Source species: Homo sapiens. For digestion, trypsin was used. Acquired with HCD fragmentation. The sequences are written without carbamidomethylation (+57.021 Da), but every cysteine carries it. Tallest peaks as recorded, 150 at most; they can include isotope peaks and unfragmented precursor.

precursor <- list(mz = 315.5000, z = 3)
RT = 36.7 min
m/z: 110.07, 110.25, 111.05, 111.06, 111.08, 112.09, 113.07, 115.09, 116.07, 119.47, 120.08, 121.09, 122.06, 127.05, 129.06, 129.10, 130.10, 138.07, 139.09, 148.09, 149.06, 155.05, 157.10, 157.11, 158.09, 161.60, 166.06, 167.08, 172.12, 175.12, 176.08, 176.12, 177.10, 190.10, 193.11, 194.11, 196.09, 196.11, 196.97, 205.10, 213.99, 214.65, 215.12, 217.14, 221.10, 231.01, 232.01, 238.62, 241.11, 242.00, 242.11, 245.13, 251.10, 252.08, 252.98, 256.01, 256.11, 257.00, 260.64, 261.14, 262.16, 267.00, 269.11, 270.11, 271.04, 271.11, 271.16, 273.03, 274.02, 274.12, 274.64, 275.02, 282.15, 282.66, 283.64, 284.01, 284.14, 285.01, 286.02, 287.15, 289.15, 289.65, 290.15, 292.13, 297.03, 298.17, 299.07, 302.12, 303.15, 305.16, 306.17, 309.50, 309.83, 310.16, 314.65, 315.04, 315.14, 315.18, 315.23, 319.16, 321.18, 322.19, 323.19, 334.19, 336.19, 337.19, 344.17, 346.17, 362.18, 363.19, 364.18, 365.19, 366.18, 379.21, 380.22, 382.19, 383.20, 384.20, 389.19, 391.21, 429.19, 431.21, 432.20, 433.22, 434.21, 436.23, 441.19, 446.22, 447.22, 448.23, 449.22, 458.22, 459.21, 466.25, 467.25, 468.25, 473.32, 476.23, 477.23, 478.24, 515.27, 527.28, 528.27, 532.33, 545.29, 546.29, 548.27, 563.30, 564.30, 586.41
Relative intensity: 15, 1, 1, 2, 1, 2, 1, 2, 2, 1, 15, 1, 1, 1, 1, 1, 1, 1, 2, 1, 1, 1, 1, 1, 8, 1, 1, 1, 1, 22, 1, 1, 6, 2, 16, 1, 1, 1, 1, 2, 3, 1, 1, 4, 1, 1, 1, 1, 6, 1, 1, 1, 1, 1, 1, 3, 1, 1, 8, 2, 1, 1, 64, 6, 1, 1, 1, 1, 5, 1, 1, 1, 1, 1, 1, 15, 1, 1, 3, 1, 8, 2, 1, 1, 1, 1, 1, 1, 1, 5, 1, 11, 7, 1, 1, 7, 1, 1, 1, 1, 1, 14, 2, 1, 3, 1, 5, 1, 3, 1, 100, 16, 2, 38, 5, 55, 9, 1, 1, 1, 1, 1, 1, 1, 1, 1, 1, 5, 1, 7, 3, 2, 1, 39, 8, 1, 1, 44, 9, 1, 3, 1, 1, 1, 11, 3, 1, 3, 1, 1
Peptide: HMLPSGFR (99%)
Theoretical neutral mass: 943.4698 Da
Share of listed intensity explained: 70%
Bond coverage: 6 of 7
Organism: Homo sapiens
Measured neutral mass: 943.478 Da
Order not shown by the fragments: H1-M2
Peak assignments: 110.07 is immonium H | 112.09 is immonium R-NH3 | 120.08 is immonium F | 121.09 is immonium F isotope | 157.11 is y1-H2O+ | 158.09 is y1-NH3+ | 161.60 is y2++ | 175.12 is y1+ | 176.12 is y1+ isotope | 177.10 is internal GF-CO | 205.10 is internal GF | 241.11 is a2+ | 242.11 is internal PSG | 251.10 is b2-H2O+ | 269.11 is b2+ | 270.11 is b2+ isotope | 274.12 is internal SGF-H2O | 274.64 is b5-H2O++ | 282.15 is y5++ | 282.66 is y5++ isotope | 283.64 is b5++ | 292.13 is internal SGF | 303.15 is b6-H2O++ | 305.16 is y2-NH3+ | 306.17 is y2-NH3+ isotope | 309.50 is precursor-H2O+++ | 309.83 is precursor-H2O+++ isotope | 310.16 is precursor-H2O+++ 2nd isotope | 322.19 is y2+ | 323.19 is y2+ isotope | 362.18 is y3-NH3+ | 363.19 is y3-NH3+ isotope | 364.18 is b3-H2O+ | 365.19 is b3-H2O+ isotope | 379.21 is y3+ | 380.22 is y3+ isotope | 382.19 is b3+ | 383.20 is b3+ isotope | 448.23 is y4-H2O+ | 449.22 is y4-NH3+ | 466.25 is y4+ | 467.25 is y4+ isotope | 468.25 is y4+ 2nd isotope | 545.29 is y5-H2O+ | 546.29 is y5-H2O+ isotope | 548.27 is b5-H2O+ | 563.30 is y5+ | 564.30 is y5+ isotope